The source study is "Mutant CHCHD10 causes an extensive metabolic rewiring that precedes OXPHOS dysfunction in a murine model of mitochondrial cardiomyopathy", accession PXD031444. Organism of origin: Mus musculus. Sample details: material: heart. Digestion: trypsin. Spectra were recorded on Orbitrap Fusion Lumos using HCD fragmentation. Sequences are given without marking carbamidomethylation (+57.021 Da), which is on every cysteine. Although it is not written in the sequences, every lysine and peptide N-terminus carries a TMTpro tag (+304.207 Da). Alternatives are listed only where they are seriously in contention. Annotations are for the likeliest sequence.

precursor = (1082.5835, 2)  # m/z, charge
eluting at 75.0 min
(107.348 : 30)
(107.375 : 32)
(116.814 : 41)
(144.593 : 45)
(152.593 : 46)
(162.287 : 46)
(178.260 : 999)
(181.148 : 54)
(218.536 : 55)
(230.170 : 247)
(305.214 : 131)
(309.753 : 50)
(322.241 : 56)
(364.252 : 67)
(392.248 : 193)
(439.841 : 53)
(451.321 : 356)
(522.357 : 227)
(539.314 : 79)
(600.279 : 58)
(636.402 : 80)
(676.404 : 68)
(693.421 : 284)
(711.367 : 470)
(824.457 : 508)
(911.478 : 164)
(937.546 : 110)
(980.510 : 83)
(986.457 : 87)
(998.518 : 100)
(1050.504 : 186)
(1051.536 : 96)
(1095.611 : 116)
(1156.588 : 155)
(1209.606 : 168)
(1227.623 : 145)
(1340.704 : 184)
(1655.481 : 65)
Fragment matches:
305.214	cleaved tag
364.252	a1
392.248	b1
451.321	y1
522.357	y2
539.314	b2
636.402	y3
676.404	y4-NH3
693.421	y4
711.367	b4
824.457	b5
911.478	b6
937.546	y6
980.510	b7-H2O
998.518	b7
1051.536	b8-H2O
1095.611	y8
1156.588	b9
1209.606	b10-H2O
1227.623	b10
1340.704	b11
Best match: SFGDLSSASAIMGNAK - almost certain
Calculated mass: 2163.1491 Da | Cleavages seen: 14 of 15 | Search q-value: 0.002 | Observed mass: 2163.152 Da | Residues the ladder does not order: G3-D4